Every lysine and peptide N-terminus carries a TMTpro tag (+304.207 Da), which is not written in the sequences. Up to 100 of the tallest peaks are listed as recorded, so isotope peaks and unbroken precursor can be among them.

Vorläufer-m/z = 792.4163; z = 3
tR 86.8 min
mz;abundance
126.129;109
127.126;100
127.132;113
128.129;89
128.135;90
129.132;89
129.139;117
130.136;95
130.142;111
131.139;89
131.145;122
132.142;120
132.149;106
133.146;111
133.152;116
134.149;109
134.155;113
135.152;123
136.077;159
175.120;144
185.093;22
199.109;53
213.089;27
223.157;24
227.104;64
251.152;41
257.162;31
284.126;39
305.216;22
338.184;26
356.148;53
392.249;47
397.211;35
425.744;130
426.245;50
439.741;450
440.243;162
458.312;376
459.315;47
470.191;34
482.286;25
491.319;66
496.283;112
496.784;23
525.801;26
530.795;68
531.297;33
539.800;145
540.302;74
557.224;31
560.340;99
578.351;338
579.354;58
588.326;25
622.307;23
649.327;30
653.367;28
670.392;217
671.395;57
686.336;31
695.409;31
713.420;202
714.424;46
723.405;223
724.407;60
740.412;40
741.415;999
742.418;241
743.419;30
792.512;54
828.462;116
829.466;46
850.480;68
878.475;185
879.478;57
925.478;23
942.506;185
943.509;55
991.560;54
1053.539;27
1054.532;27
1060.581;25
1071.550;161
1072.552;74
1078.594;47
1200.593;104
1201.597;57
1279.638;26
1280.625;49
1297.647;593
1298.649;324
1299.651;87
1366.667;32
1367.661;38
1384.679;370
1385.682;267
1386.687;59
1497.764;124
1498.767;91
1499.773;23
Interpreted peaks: y1 +R (175.120) | y4 +ALV (458.312) | y6 +PD (670.392) | y8 +SA (828.462) | y9 +N (942.506) | y10 +E (1071.550) | y11 +E (1200.593) | y12 +P (1297.647) | y12++ (649.327) | y13 +S (1384.679) | y14 +L (1497.764) | b1 +S (392.249) | b2 +V (491.319) | b3 +S (578.351) | b4 +Y (741.415) | b5 +H (878.475) | b5++ (439.741) | b6 +L (991.560) | b6++ (496.283) | b7 +S (1078.594) | b7++ (539.800) | b8++ +P (588.326) | y2-NH3 (257.162) | y6-NH3 (653.367) | y9-NH3 (925.478) | y10-H2O (1053.539) | y12-H2O (1279.638) | y12-NH3 (1280.625) | y13-H2O (1366.667) | y13-NH3 (1367.661) | b3-H2O (560.340) | b4-H2O (723.405) | b7-H2O (1060.581) | b7-H2O++ (530.795) | a4 (713.420) | a5 (850.480) | SP internal (185.093) | PE-CO internal (199.109) | PD internal (213.089) | HL-CO internal (223.157) | PE internal (227.104) | HL internal (251.152) | APD internal (284.126) | HLS internal (338.184) | PEE internal (356.148) | PDAL internal (397.211) | PEEN internal (470.191) | PEENS internal (557.224) | Y immonium (136.077) | intact tag (305.216) | reporter ion (126.129) | reporter ion (127.126) | reporter ion (127.132) | reporter ion (128.129) | reporter ion (128.135) | reporter ion (129.132) | reporter ion (129.139) | reporter ion (130.136) | reporter ion (130.142) | reporter ion (131.139) | reporter ion (131.145) | reporter ion (132.142) | reporter ion (132.149) | reporter ion (133.146) | reporter ion (133.152) | reporter ion (134.149) | reporter ion (134.155) | reporter ion (135.152) | b5++ M+1 (440.243) | y4 M+1 (459.315) | b6++ M+1 (496.784) | b7-H2O++ M+1 (531.297) | b7++ M+1 (540.302) | b3 M+1 (579.354) | y6 M+1 (671.395) | a4 M+1 (714.424) | b4-H2O M+1 (724.407) | b4 M+1 (742.418) | b4 M+2 (743.419) | y8 M+1 (829.466) | b5 M+1 (879.478) | y9 M+1 (943.509) | y10 M+1 (1072.552) | y11 M+1 (1201.597) | y12 M+1 (1298.649) | y12 M+2 (1299.651) | y13 M+1 (1385.682) | y13 M+2 (1386.687) | y14 M+1 (1498.767) | y14 M+2 (1499.773)
Top hit: SVSYHLSPEENSAPDALVR, confident, 99%
Mods: only the fixed ones
Chemical formula: C97[13C]7H164N26[15N]2O35
Precursor mass error: +7.6 ppm

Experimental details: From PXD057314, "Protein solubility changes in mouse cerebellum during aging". The sample was taken from Mus musculus. The sample: run type: fraction series; material: cerebellum; fraction: 54. Proteolysis was carried out with trypsin. Mass spectrometer: Orbitrap Exploris 480. Fragmentation method: HCD.